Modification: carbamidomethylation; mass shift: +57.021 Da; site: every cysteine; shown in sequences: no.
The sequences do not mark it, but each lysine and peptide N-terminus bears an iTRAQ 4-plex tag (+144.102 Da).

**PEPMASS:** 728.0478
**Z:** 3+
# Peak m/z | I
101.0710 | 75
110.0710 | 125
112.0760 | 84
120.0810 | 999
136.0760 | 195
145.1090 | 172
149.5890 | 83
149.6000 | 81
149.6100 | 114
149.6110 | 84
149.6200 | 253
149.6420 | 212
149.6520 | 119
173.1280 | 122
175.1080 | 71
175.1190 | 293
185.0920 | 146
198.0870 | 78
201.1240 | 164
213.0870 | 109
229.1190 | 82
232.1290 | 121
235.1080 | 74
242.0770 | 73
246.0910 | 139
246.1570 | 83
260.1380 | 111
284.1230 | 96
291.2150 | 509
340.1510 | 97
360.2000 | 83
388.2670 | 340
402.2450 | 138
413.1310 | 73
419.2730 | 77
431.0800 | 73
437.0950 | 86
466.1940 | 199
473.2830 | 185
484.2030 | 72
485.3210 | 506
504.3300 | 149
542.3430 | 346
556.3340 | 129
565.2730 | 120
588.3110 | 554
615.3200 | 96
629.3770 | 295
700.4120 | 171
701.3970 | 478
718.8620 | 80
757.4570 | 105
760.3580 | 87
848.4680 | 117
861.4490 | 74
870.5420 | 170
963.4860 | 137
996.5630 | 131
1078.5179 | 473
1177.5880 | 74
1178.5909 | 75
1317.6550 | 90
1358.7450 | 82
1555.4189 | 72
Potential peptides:
- SQLDLFDDVGTFASGPPK, 99%
Molecular formula: C93[13C]6H152N22[15N]2O31; Theoretical neutral mass: 2181.1197 Da; Precursor mass error: +0.8 ppm; Matched intensity: 54%; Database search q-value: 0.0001; From protein: ADP-ribosylation factor GTPase-activating protein 2 (Arfgap2, Q99K28); Taxon: Mus musculus; Precursor neutral mass: 2181.122 Da
Peak labels: immonium F (120.0810); b4 (588.3110); y1 (291.2150); y3 (485.3210); b5 (701.3970); b8 (1078.5179); y4 (542.3430); y2 (388.2670); y5 (629.3770); b3 (473.2830); cleaved tag (145.1090); y6 (700.4120); internal-LD-28 (201.1240); b7 (963.4860); b6 (848.4680); b11-18 (1317.6550); b2 (360.2000); internal-LD (229.1190); immonium Q (101.0710); b9 13C (1178.5909); b9 (1177.5880)

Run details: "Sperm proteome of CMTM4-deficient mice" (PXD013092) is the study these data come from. The sample material stems from Mus musculus. Conditions of this sample: material: sperm; itraq mix: Cmtm4 knockout and wild type. The protease used was trypsin. Mass spectrometer: Q Exactive.